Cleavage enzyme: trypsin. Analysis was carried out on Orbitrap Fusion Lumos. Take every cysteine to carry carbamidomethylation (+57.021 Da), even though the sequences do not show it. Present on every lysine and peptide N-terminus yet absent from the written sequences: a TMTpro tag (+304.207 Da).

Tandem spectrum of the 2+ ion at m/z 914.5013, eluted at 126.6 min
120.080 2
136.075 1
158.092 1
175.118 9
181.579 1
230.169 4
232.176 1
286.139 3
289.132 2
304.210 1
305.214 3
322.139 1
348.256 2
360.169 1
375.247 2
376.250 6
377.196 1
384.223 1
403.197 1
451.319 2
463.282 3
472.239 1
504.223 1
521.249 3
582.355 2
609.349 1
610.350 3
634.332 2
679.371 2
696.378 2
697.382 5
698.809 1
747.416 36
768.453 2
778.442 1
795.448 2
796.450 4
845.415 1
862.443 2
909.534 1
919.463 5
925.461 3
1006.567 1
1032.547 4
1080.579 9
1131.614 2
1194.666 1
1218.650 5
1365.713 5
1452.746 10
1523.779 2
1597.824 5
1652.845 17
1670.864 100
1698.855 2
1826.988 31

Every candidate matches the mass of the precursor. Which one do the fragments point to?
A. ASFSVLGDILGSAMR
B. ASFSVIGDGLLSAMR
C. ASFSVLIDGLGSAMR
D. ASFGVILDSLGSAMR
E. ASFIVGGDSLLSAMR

A, sequence ASFSVLGDILGSAMR. Match counts for b and y ions: 19 for A, 16 for B, 17 for C, 11 for D and 8 for E.

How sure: 99%
Labelled peaks: y1 (175.12) | y3 (377.20) | y5 (521.25) | y6 (634.33) | y7 (747.42) | y8 (862.44) | y9 (919.46) | y10 (1032.55) | y11 (1131.61) | y12 (1218.65) | y13 (1365.71) | y14 (1452.75) | b1 (376.25) | b2 (463.28) | b3 (610.35) | b4 (697.38) | b5 (796.45) | b6 (909.53) | b9 (1194.67) | y1-NH3 (158.09) | y2-NH3 (289.13) | y3-NH3 (360.17) | y5-NH3 (504.22) | y8-NH3 (845.42) | b4-H2O (679.37) | b5-H2O (778.44) | a1 (348.26) | a3 (582.36) | a5 (768.45) | int. LGD (286.14) | int. SFS (322.14) | Imm-F (120.08) | tag ion (305.21)